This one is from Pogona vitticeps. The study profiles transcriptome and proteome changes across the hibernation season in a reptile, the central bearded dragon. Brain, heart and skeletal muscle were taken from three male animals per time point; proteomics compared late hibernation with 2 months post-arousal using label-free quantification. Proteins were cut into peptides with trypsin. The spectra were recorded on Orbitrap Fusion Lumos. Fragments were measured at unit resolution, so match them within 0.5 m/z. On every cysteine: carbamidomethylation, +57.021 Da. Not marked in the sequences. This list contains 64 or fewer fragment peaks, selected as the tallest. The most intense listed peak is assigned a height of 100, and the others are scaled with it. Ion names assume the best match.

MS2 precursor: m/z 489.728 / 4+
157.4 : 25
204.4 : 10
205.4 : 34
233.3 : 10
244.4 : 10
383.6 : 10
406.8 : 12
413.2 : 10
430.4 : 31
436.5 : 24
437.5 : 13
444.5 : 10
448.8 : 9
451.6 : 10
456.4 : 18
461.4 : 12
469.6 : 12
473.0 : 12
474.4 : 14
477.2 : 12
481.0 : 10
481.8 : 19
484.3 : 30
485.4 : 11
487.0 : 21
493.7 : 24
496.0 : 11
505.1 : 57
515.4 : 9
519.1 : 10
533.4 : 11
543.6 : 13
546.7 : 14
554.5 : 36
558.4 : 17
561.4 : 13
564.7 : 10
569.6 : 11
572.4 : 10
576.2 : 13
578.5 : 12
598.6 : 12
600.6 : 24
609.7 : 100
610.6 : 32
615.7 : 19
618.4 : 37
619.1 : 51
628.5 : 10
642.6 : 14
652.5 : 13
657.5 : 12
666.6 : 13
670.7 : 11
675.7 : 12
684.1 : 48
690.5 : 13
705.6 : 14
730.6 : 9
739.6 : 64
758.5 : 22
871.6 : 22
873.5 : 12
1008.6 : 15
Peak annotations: 430.4 y4; 558.4 y5 +K; 705.6 y6 +F; 873.5 y8 +PA; 609.7 y11++ +RGM; 739.6 y13++ +PY; 758.5 y7-H2O
Match: CASCPYRGMPAFKPGEK 99%
Calculated mass: 1954.8852 Da
Cleavages seen: 6 of 16
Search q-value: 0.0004
Protein match: Anamorsin (CIAPIN1, A0A6J0TYQ2)
Taxon: Pogona vitticeps
Residues the ladder does not order: C1-C4, P5-Y6, R7-M9, P10-A11, P14-K17